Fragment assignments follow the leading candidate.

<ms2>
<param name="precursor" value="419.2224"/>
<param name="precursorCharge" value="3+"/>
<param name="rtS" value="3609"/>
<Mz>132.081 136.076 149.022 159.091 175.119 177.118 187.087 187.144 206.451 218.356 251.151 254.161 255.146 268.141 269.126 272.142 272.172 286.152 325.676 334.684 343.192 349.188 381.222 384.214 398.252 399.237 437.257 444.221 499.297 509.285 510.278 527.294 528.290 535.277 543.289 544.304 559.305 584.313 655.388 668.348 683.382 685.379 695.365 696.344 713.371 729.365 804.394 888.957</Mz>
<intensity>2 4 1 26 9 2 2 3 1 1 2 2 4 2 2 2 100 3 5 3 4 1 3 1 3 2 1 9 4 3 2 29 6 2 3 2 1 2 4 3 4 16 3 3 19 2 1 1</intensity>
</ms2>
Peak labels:
y_2	272.172
b_4	527.294
W immonium	159.091
b_5	713.371
a_5	685.379
y_1	175.119
y_4	444.221
a_4	499.297
y_2-NH3	255.146
b_4-H2O	509.285
y_5	543.289
b_2	286.152
int(RIQ)	398.252
b_5-NH3	696.344
b_3-H2O	381.222
b_5-H2O	695.365
y_6	729.365
y_2-H2O	254.161
b_2-H2O	268.141
b_3	399.237
b_2-NH3	269.126
Best hit: ERIQWVGDPR (0.99)
Explained intensity: 79%
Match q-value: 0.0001
Protein: Myelin protein P0 (Mpz, P27573)
Organism: Mus musculus
Measured neutral mass: 1254.645 Da

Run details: In terms of species, the sample is from Mus musculus. Digest: trypsin. Note that the data were acquired on Orbitrap Exploris 480 with HCD fragmentation.